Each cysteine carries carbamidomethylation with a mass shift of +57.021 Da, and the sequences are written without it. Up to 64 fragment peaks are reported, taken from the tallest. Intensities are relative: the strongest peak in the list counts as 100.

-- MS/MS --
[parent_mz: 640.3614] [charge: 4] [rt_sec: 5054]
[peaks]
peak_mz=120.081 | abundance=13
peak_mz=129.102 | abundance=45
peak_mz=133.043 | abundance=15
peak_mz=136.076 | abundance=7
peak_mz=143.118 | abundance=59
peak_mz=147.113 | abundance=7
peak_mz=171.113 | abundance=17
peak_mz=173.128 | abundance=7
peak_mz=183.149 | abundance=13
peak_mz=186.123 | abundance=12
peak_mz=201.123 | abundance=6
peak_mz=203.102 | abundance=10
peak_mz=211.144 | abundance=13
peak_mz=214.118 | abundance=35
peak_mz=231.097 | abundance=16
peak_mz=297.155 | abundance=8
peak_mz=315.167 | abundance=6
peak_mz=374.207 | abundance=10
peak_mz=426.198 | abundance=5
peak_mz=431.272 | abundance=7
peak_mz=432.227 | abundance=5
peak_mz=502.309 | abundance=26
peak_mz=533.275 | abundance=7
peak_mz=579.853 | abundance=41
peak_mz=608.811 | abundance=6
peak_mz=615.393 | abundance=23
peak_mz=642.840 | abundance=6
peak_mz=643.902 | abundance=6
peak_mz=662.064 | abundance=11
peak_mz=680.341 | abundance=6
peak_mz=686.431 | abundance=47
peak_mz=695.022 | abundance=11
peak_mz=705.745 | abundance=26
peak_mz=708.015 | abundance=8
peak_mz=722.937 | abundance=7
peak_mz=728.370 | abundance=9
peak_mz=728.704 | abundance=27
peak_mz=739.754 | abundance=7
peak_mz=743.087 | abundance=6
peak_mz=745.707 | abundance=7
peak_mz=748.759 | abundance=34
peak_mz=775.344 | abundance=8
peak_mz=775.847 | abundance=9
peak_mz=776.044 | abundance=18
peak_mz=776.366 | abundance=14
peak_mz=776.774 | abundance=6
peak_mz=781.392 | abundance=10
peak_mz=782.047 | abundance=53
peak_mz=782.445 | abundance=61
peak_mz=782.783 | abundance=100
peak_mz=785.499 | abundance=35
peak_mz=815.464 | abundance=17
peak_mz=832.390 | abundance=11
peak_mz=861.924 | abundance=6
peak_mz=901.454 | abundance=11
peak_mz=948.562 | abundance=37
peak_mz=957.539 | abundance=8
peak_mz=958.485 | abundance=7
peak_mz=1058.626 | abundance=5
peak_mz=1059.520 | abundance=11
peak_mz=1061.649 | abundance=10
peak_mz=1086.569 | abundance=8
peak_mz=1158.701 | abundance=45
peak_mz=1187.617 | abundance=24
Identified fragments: 129.10 y(1)-H2O | 136.08 Imm-Y | 143.12 int(VA-CO) | 147.11 y(1) | 171.11 int(VA) | 173.13 int(VT-CO) | 183.15 int(PL-CO) | 186.12 a(2) | 201.12 int(VT) | 203.10 int(TE-CO) | 211.14 int(PL) | 214.12 b(2) | 231.10 int(TE) | 297.16 b(3)-H2O | 315.17 b(3) | 374.21 int(PLY) | 426.20 b(4)-H2O | 431.27 y(3) | 502.31 y(4) | 579.85 y(10) 2+ | 615.39 y(5) | 643.90 y(11) 2+ | 662.06 y(18) 3+ | 686.43 y(6) | 705.75 y(19) 3+ | 722.94 y(13) 2+ | 748.76 y(20) 3+ | 782.45 y(21) 3+ | 782.78 y(21) 3+ 13C | 785.50 y(7) | 815.46 y(22) 3+ | 948.56 y(8) | 1061.65 y(9) | 1158.70 y(10)
Candidate: [Carbamyl]-AVTEMNGRIVGTKPLYVALAQRK
Posterior probability: 85%
Close rivals: none close
Formula: C112H192N34O32S
Error: +0.1 ppm
Backbone bonds with an ion: 16 of 22
Precursor neutral mass: 2557.416 Da

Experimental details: The biological material was derived from Trichoplusia ni. The sample: strain: High Five cells; material: purified recombinant human UBR4/KCMF1/CALM1 complex with copurified insect proteins; extract: HisTrap affinity and size-exclusion purification. The sample was digested using trypsin. MS instrument: Orbitrap Exploris 480 | fragmentation: HCD.